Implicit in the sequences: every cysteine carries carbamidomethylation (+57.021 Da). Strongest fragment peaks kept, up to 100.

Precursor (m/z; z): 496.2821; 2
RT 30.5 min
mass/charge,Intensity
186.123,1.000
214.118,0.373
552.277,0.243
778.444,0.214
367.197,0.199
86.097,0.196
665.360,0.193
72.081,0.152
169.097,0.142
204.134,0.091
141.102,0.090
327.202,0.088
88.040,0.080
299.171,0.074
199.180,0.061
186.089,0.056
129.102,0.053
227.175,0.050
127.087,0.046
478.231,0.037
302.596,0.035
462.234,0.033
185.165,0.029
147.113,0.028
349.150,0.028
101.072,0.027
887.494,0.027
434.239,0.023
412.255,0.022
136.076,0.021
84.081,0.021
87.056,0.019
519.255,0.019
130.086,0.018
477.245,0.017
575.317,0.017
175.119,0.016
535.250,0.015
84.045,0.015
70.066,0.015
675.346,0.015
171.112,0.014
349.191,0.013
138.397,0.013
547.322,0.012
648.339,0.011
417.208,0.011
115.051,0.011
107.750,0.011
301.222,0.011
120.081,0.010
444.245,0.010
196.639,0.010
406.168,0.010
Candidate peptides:
- NVIIGQYGK (99%)
Chemical formula: C45H74N12O13
Monoisotopic mass: 990.5498 Da
Precursor mass error: -0.2 ppm
Matched intensity: 84%
From protein: Glucose-6-phosphate 1-dehydrogenase (ASPBRDRAFT_37954, A0A1L9UVB2)
Species: Aspergillus brasiliensis
Fragment assignments: Imm-V (72.08); Imm-Q-NH3 (84.05); Imm-K-NH3 (84.08); Imm-L/I (86.10); a(1)+ (87.06); Imm-Q (101.07); y(1)-H2O+ (129.10); y(1)-NH3+ (130.09); Imm-Y (136.08); y(1)+ (147.11); int. IG (171.11); int. GQ (186.09); a(2)+ (186.12); int. II-CO (199.18); y(2)+ (204.13); b(2)+ (214.12); int. II (227.18); int. IGQ (299.17); b(3)+ (327.20); int. GQY (349.15); y(3)+ (367.20); int. GQYG (406.17); int. IIGQ (412.26); int. IGQY (462.23); y(4)-H2O+ (477.25); y(4)-NH3+ (478.23); y(5)-NH3+ (535.25); y(5)+ (552.28); y(6)-NH3+ (648.34); y(6)+ (665.36); y(7)+ (778.44)

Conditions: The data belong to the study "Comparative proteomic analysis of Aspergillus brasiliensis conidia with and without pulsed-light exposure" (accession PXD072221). The analysed material came from Aspergillus brasiliensis CBS 101740. Sample conditions: strain: CBS 101740; material: conidia; treatment: untreated control; dose: 0 J/cm2. The digest was prepared with trypsin. The data come from Q Exactive HF.